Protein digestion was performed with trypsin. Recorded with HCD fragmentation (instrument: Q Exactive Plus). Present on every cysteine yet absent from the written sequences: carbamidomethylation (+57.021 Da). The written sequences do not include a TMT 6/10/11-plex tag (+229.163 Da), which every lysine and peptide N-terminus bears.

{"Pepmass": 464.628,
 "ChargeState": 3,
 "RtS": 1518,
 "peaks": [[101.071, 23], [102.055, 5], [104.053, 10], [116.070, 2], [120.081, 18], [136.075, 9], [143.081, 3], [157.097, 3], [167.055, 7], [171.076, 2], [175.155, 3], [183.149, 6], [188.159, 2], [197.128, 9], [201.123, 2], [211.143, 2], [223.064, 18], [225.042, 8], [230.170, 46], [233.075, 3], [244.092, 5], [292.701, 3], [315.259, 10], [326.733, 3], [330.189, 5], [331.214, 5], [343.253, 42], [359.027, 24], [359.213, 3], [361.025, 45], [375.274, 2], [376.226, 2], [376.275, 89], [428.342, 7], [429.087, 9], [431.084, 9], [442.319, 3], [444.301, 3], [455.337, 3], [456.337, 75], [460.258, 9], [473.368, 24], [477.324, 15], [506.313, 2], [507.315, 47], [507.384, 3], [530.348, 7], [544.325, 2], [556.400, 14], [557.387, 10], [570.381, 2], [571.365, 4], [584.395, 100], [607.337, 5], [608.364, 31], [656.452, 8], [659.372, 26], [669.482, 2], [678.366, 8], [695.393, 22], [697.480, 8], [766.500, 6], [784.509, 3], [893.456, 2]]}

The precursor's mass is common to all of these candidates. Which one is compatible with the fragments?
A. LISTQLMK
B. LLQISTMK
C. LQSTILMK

B, which is LLQISTMK. b and y ion matches: 4 for A, 9 for B and 3 for C.

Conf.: 0.99
Fragment ions: 101.071: Q immonium, 104.053: M immonium, 201.123: internal IS, 230.170: intact tag, 315.259: a1, 343.253: b1, 376.275: y1, 428.342: a2, 456.337: b2, 460.258: y6-NH3^2+, 507.315: y2, 556.400: a3, 584.395: b3, 608.364: y3, 669.482: a4, 678.366: y4-NH3, 695.393: y4, 697.480: b4, 766.500: b5-H2O, 784.509: b5